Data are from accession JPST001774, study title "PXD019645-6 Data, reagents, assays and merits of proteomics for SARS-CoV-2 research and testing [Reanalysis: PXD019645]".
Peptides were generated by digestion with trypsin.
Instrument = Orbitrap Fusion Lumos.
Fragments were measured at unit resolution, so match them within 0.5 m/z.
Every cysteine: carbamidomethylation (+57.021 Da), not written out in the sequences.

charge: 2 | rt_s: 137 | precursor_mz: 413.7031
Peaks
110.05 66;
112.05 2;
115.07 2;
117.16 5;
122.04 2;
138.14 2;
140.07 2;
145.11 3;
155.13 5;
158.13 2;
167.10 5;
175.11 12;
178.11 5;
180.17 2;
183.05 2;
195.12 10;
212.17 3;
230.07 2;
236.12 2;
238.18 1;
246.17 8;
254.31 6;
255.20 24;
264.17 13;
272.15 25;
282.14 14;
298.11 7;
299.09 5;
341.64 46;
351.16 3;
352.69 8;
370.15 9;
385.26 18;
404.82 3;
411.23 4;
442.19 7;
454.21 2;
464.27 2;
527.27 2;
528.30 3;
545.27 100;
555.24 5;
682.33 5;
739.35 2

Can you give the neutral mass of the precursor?
It is 825.392 Da, since (m/z − 1.00728) × 2 gives that value.

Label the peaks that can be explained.
175.11 (y1 +R) | 272.15 (y2 +P) | 385.26 (y3 +I) | 545.27 (y4 +C) | 682.33 (y5 +H) | 341.64 (y5(2+)) | 370.15 (y6(2+) +G) | 145.11 (b2 +SG) | 282.14 (b3 +H) | 442.19 (b4 +C) | 555.24 (b5 +I) | 158.13 (y1-17) | 255.20 (y2-17) | 528.30 (y4-17) | 264.17 (b3-18) | 117.16 (a2) | 404.82 (parent-18(2+)) | 110.05 (H immonium)

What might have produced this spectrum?
  SGHCIPR, probability 99%

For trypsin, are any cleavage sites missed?
It has none.

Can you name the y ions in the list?
y1, y2, y3, y4, y5 and y6.